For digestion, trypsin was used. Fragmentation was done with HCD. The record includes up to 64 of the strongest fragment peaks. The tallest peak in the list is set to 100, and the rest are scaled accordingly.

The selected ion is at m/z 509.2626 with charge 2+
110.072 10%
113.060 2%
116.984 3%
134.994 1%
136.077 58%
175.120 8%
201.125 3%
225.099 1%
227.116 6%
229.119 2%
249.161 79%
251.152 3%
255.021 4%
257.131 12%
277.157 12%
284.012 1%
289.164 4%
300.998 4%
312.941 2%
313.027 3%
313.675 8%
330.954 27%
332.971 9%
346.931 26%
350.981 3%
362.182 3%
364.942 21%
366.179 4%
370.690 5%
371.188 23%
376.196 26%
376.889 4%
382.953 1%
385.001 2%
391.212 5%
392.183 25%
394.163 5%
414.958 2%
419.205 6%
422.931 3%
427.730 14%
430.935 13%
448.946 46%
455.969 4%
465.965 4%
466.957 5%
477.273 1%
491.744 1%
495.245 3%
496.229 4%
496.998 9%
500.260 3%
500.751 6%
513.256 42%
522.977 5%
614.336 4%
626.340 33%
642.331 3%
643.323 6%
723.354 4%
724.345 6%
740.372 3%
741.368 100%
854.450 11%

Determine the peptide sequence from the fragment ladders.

At charge 2+, a precursor m/z of 509.2626 gives a neutral mass of 1016.511 Da.

We read the y series from the C-terminus, starting from water plus a proton (19.018):
y1 175.120: +156.102 = R
y2 289.164: +114.044 = N
y3 376.196: +87.032 = S
y4 513.256: +137.060 = H
y5 626.340: +113.084 = L/I
y6 741.368: +115.028 = D
y7 854.450: +113.082 = L/I
Gap between the last y ion and the whole peptide (MH+): 163.07 = Y

b series, read from the N-terminus, beginning at a proton (1.007):
b2 277.157: +276.150 = possibly L/I + Y
b3 392.183: +115.026 = D
b5 642.331: +250.148 = possibly H + L/I
Mass difference, last b ion to MH+ minus H2O: 357.18 = unidentified residues

The matched peptide is YIDLHSNR, calculated mass 1016.504 Da. These steps cannot tell L from I.

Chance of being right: 0.99
Peaks accounted for: {"110.072": "Imm-H", "136.077": "Imm-Y", "175.120": "y1", "201.125": "internal ID-CO", "225.099": "internal HS", "229.119": "internal ID", "249.161": "a2", "251.152": "internal LH", "257.131": "y4++", "277.157": "b2", "289.164": "y2", "313.675": "y5++", "362.182": "y6-H2O++", "366.179": "internal DLH", "371.188": "y6++", "376.196": "y3", "392.183": "b3", "427.730": "y7++", "495.245": "y4-H2O", "496.229": "y4-NH3", "500.260": "precursor-H2O++", "500.751": "precursor-NH3++", "513.256": "y4", "614.336": "a5", "626.340": "y5", "642.331": "b5", "723.354": "y6-H2O", "724.345": "y6-NH3", "741.368": "y6", "854.450": "y7"}